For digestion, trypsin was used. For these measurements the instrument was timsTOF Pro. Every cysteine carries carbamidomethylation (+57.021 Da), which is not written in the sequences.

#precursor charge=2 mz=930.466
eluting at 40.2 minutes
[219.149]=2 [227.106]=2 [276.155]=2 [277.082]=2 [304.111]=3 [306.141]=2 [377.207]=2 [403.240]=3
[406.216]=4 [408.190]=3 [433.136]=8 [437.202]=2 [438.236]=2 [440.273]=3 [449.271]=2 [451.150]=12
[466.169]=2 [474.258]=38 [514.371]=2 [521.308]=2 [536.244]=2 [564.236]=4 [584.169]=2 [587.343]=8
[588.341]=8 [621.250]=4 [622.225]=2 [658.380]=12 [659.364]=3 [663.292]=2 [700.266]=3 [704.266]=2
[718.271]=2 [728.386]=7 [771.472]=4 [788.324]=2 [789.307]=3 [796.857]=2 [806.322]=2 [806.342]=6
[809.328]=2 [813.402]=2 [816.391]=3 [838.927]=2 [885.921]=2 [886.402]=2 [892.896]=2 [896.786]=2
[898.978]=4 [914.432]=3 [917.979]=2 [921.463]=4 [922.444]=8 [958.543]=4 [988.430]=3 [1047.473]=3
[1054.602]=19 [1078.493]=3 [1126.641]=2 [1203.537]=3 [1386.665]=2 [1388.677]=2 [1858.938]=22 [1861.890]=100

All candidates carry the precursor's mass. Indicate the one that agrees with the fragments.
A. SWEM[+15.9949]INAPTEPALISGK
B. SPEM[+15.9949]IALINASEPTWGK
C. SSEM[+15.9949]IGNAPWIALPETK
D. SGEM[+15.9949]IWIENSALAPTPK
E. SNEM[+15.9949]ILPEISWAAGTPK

C - SSEM[+15.9949]IGNAPWIALPETK. The b and y ions that match come to 1 for A, 0 for B, 12 for C, 0 for D and 0 for E.

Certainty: confident
Peak assignments:
304.111,b3
377.207,y3
433.136,b4-H2O
451.150,b4
474.258,y4
536.244,a5
564.236,b5
587.343,y5
621.250,b6
658.380,y6
718.271,b7-NH3
771.472,y7
788.324,b8-H2O
789.307,b8-NH3
806.342,b8
921.463,precursor-H2O^2
1054.602,y9
1386.665,b13